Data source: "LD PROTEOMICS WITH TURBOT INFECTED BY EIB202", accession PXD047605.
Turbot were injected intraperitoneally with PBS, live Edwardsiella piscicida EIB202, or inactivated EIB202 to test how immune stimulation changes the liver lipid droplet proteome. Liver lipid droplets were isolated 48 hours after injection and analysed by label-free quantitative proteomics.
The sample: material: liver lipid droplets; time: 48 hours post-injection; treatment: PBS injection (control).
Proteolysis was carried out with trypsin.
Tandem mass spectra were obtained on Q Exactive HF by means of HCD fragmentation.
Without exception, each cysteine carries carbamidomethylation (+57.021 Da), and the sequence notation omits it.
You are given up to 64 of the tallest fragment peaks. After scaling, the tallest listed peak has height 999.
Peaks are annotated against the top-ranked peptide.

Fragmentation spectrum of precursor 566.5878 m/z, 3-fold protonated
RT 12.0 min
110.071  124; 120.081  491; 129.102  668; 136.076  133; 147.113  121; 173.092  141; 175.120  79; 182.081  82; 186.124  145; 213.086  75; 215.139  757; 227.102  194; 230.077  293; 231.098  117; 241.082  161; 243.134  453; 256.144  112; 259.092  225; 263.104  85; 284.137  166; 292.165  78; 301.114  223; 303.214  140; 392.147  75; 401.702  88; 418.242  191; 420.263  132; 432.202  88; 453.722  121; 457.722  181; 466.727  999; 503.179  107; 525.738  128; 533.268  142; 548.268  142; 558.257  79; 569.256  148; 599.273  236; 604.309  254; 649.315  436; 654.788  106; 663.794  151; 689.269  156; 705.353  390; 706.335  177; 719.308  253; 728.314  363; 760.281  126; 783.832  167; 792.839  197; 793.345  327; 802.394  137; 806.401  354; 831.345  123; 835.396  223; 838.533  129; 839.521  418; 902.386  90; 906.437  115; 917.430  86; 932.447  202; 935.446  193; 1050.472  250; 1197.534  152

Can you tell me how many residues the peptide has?
14 residues long.

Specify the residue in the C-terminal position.
K (lysine).

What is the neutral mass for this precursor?
1696.742 Da, obtained as 3 × (m/z − 1.00728).

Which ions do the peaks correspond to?
y1 147.113
y2 303.214
y3 418.242
y4 533.268
y5 604.309
y6 705.353
y7 806.401
y8 935.446
y9 1050.472
y9(2+) 525.738
y10 1197.534
y10(2+) 599.273
y11(2+) 663.794
y12(2+) 728.314
y13(2+) 792.839
b2 243.134
y1-H2O 129.102
y8-H2O 917.430
y11-H2O(2+) 654.788
y12-H2O(2+) 719.308
y13-H2O(2+) 783.832
a2 215.139
internal TA 173.092
internal ET-H2O 213.086
internal ET 231.098
internal EE-H2O 241.082
internal EE 259.092
internal FD 263.104
internal EFD 392.147
imm. F 120.081
y13(2+) M+1 793.345

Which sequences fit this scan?
LEEEFDETTADDRK 99%

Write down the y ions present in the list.
y1, y2, y3, y4, y5, y6, y7, y8, y9, y10, y11, y12 and y13.

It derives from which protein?
Cellular retinoic acid-binding protein 1 (SMAX5B_015689, A0A2U9D190), residues 67 to 80 (other genes whose proteins hold it: 2).